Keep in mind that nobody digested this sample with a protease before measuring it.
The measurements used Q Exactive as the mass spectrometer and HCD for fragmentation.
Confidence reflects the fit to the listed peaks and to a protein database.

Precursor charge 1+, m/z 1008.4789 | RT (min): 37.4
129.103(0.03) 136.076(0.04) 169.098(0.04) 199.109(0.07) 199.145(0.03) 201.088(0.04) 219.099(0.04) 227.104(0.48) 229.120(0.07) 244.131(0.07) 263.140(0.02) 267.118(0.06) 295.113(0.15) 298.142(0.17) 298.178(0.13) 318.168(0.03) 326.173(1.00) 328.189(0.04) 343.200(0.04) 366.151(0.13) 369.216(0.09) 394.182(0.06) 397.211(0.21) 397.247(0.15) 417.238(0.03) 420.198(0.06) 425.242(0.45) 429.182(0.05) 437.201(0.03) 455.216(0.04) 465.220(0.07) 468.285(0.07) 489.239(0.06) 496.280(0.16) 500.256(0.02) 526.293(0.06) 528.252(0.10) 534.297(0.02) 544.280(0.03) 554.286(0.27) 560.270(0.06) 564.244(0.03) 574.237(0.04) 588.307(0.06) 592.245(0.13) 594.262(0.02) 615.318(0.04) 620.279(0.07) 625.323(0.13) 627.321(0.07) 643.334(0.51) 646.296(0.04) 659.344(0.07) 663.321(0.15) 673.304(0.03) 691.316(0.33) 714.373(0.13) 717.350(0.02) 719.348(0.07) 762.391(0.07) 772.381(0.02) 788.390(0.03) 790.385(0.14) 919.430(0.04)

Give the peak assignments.
326.173 internal-PEV
643.334 y_6
425.242 internal-PEVV
691.316 b_6
554.286 internal-PEVVE
397.211 internal-APEV
298.142 internal-APE
663.321 a_6
295.113 b_2
790.385 b_7
592.245 b_5
366.151 b_3
625.323 y_6-H2O
714.373 y_7
762.391 a_7
267.118 a_2
429.182 internal-MAPE
328.189 internal-EVV
919.430 b_8
219.099 y_2
136.076 Imm-Y
574.237 b_5-H2O
201.088 y_2-H2O
417.238 y_4
673.304 b_6-H2O
318.168 y_3
772.381 b_7-H2O

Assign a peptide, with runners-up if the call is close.
YMAPEVVEA, very strong